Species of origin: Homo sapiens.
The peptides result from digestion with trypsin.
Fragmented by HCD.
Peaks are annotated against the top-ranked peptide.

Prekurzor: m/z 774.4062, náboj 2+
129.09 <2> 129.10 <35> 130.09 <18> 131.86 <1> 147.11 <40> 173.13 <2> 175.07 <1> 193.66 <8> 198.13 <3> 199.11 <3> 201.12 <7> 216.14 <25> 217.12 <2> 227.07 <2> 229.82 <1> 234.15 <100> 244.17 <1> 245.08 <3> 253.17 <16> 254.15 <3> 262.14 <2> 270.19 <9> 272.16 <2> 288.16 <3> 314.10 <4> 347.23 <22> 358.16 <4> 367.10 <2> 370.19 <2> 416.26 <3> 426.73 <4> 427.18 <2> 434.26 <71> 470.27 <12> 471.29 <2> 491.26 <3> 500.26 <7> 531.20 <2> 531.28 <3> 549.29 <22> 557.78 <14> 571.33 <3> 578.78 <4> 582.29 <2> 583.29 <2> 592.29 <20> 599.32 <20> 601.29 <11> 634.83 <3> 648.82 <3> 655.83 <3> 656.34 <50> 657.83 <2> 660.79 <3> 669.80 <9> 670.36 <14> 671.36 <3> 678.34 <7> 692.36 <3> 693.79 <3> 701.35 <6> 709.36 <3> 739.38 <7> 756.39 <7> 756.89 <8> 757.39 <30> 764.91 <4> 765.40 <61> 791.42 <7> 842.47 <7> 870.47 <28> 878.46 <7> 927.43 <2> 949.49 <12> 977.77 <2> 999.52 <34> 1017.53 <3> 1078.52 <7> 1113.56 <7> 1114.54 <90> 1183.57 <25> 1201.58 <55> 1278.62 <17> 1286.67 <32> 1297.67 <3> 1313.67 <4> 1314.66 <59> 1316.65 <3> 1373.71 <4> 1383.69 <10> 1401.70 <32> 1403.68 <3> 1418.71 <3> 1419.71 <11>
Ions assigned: 129.10 y1-H2O; 130.09 y1-NH3; 147.11 y1; 173.13 internal SL-CO; 201.12 internal SL; 216.14 y2-H2O; 217.12 y2-NH3; 234.15 y2; 245.08 internal Q[Deamidated]D; 253.17 b2-NH3; 254.15 internal ASL-H2O; 270.19 b2; 272.16 internal ASL; 288.16 internal SLS; 347.23 y3; 358.16 internal LQ[Deamidated]D; 370.19 b7-H2O^2+; 416.26 y4-H2O; 426.73 b8-H2O^2+; 434.26 y4; 470.27 b4; 491.26 b9-H2O^2+; 500.26 b9^2+; 531.28 y5-H2O; 549.29 y5; 557.78 b10^2+; 571.33 a5; 582.29 b5-NH3; 592.29 b11-H2O^2+; 599.32 b5; 601.29 b11^2+; 648.82 b12-H2O^2+; 657.83 b12^2+; 670.36 b6; 678.34 y6; 701.35 b13^2+; 709.36 y13-NH3^2+; 739.38 b7-H2O; 757.39 b7; 765.40 precursor-H2O^2+; 791.42 y7; 842.47 a8; 870.47 b8; 878.46 y8; 949.49 y9; 999.52 b9; 1078.52 y10; 1114.54 b10; 1183.57 b11-H2O; 1201.58 b11; 1278.62 y12; 1286.67 a12; 1314.66 b12; 1383.69 b13-H2O; 1401.70 b13
Best match: LRAEEASLQ[Deamidated]DSLSK
P(correct): 0.99
Next best: -
Molecular formula: C64H110N18O26 | Monoisotopic mass: 1546.7839 Da | Precursor error: +9.0 ppm | Matched intensity: 85% | Order not fixed by the main ion series: L1-R2, A3-E4